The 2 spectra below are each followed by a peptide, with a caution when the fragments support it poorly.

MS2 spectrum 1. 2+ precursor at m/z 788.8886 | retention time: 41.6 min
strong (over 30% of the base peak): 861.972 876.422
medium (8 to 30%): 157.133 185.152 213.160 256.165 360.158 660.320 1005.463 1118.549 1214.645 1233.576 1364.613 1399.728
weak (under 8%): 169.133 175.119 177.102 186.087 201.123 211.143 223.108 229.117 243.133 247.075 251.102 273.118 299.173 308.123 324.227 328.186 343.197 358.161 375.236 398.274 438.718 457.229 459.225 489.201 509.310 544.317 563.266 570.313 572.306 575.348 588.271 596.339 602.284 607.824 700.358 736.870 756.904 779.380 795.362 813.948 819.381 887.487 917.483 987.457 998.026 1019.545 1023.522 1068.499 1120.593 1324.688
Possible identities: {"VLMDLEPGTMDSLR": 0.50, "VLMDLEPGTMDSIR": 0.50}
These differ only by I and L, which have the same mass.
Assignments, taking the likeliest candidate: 175.12 y1+, 201.12 int. SL, 213.16 b2+, 229.12 int. DL, 243.13 int. LE, 247.08 int. MD, 358.16 int. DLE, 360.16 int. LMD, 375.24 y3+, 438.72 y8++, 459.23 b4+, 489.20 int. MDLE, 544.32 a5+, 572.31 b5+, 779.38 y7+, 876.42 y8+, 987.46 y9-H2O+, 1005.46 y9+, 1118.55 y10+, 1233.58 y11+, 1364.61 y12+

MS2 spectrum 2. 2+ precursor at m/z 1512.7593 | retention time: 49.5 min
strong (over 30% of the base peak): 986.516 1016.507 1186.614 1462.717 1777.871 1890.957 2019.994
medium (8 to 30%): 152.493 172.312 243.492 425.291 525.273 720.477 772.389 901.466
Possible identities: {"TLSSTAQTTIEIDSLFEGIDFYTTITR via the M+1 peak": 0.90}
Assignments: 772.39 b8-H2O+, 986.52 b10-H2O+, 1016.51 y8+, 1186.61 y10+, 1462.72 y12+, 1777.87 y15+, 1890.96 y16+, 2019.99 y17+

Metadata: Species sampled: Arabidopsis thaliana. Affinity purification coupled to mass spectrometry in Arabidopsis cell suspension cultures was used to define the composition of the outer kinetochore KMN complex in plants. DSN1, CSM1 (N- and C-terminal GSrhino fusions) and KNL1 (N-terminal fusion) served as baits, each purified in triplicate. Interactors were filtered against a large control AP-MS dataset of non-related baits. Conditions of this sample: material: cell suspension culture; extract: GSrhino affinity purification, on-bead digest. Cleaved with trypsin. The measurements were made on Q Exactive.